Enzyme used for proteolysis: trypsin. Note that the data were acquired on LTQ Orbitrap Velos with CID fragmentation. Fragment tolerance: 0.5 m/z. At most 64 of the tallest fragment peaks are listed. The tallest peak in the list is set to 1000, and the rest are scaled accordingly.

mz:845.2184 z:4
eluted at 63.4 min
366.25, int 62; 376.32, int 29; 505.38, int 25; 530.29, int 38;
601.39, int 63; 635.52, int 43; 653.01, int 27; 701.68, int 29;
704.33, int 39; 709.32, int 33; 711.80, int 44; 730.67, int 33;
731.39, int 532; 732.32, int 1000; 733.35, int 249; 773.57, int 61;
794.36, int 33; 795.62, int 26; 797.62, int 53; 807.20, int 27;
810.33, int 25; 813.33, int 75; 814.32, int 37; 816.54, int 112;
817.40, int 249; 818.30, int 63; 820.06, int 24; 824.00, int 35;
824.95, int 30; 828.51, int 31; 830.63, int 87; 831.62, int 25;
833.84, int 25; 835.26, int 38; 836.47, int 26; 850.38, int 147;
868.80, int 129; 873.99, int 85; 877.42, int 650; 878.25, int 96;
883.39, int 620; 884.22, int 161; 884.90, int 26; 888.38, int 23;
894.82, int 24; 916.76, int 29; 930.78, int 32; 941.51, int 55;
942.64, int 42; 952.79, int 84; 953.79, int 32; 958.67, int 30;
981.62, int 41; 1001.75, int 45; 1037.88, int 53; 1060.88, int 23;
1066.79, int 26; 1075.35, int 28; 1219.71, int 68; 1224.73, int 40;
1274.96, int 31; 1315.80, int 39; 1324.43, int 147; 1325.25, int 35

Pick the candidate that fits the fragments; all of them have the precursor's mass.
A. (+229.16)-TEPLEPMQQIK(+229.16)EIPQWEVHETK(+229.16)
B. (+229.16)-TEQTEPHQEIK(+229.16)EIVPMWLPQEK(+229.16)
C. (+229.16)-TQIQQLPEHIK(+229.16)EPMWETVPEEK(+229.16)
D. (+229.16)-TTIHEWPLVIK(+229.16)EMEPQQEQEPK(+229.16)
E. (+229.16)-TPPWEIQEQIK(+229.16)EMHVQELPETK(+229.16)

Answer: C

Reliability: 99%
Identified fragments: y1 = 376.32; y2 = 505.38; y4 = 731.39; b16^3+ = 816.54; b5 = 828.51; y5 = 830.63; y5 isotope = 831.62; b17^3+ = 850.38; b18^3+ = 883.39; b6 = 941.51; b6 isotope = 942.64; b12^2+ = 952.79; b14^2+ = 1066.79; b18^2+ = 1324.43